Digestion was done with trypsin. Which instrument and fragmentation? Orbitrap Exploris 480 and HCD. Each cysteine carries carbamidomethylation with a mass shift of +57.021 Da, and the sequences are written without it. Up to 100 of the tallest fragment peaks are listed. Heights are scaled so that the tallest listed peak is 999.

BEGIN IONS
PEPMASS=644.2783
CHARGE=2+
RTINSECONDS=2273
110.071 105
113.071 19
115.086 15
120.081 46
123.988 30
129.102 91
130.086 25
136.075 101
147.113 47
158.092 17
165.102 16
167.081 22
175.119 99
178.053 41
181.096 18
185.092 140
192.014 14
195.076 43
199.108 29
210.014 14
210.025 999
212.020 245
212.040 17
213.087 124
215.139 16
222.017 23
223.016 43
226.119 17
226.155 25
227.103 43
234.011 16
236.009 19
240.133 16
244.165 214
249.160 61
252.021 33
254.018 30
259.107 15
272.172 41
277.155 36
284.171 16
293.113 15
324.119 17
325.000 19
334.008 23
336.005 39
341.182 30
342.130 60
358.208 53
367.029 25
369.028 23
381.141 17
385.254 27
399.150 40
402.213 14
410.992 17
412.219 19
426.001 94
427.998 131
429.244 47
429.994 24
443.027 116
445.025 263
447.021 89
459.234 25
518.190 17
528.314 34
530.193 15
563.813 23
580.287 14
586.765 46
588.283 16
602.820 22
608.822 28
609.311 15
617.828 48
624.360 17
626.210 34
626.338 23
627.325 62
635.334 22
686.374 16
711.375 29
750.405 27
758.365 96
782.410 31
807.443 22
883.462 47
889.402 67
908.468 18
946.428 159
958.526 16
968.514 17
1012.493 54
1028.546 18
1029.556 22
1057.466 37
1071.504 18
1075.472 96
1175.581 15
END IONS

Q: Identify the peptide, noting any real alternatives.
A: DPEGMDDVANPK (secure)

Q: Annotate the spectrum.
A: y_1-H2O 129.102 | y_1-NH3 130.086 | y_1 147.113 | a_2 185.092 | b_2-H2O 195.076 | b_2 213.087 | y_2-H2O 226.155 | y_2 244.165 | b_3-H2O 324.119 | y_3-NH3 341.182 | b_3 342.130 | y_3 358.208 | b_4-H2O 381.141 | b_4 399.150 | y_4-NH3 412.219 | y_4 429.244 | y_5 528.314 | b_5 530.193 | y_11 2+ 586.765 | y_7 758.365 | y_8 889.402 | y_9 946.428 | y_10-H2O 1057.466 | y_10 1075.472

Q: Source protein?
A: IBB domain-containing protein (HID58_063855, A0ABQ7Z8A7, Brassica napus), residues 595 to 606 (not unique: other genes encoding it, 2).

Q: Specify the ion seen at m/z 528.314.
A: The ion y_5 gives the peak at m/z 528.314; it corresponds to the last 5 residues (VANPK), charge 1+.

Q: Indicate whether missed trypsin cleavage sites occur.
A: Count: 0.